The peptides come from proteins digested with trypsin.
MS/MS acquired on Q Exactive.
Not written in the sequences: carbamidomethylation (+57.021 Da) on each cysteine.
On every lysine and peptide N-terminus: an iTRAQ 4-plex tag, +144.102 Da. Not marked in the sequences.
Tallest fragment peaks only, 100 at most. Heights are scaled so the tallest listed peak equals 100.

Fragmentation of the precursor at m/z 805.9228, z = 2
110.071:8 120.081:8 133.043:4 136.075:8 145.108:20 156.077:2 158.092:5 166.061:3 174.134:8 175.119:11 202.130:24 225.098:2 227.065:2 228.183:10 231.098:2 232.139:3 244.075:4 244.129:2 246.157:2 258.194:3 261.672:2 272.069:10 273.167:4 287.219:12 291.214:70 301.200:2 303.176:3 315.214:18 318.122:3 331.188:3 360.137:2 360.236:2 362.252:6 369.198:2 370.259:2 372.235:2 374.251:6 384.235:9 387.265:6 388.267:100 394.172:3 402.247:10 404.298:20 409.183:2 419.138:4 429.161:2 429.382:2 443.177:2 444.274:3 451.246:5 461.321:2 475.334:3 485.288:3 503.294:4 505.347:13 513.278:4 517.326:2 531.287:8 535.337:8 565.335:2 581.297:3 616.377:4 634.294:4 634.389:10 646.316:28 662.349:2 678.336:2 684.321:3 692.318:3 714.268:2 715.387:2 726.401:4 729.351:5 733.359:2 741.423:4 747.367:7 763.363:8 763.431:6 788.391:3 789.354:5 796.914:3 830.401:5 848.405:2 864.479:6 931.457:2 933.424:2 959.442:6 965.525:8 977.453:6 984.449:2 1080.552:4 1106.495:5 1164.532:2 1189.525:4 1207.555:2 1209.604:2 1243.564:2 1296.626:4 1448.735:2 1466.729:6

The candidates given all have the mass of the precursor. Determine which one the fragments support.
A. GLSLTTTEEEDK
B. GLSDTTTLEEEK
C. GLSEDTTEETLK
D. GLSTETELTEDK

Candidate C: GLSEDTTEETLK. Matched fragment ions of the b and y series: 7 for A, 7 for B, 19 for C and 7 for D.

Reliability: confident, 99%
Fragment ions: 291.214: y1 | 404.298: y2 | 505.347: y3 | 634.389: y4 | 763.431: y5 | 864.479: y6 | 965.525: y7 | 1080.552: y8 | 1209.604: y9 | 1296.626: y10 | 202.130: b1 | 315.214: b2 | 402.247: b3 | 531.287: b4 | 646.316: b5 | 747.367: b6 | 848.405: b7 | 977.453: b8 | 1106.495: b9 | 616.377: y4-H2O | 384.235: b3-H2O | 513.278: b4-H2O | 729.351: b6-H2O | 830.401: b7-H2O | 959.442: b8-H2O | 1189.525: b10-H2O | 174.134: a1 | 287.219: a2 | 374.251: a3 | 503.294: a4 | 796.914: precursor-H2O++ | 231.098: TE internal | 360.137: TEE internal | 145.108: cleaved tag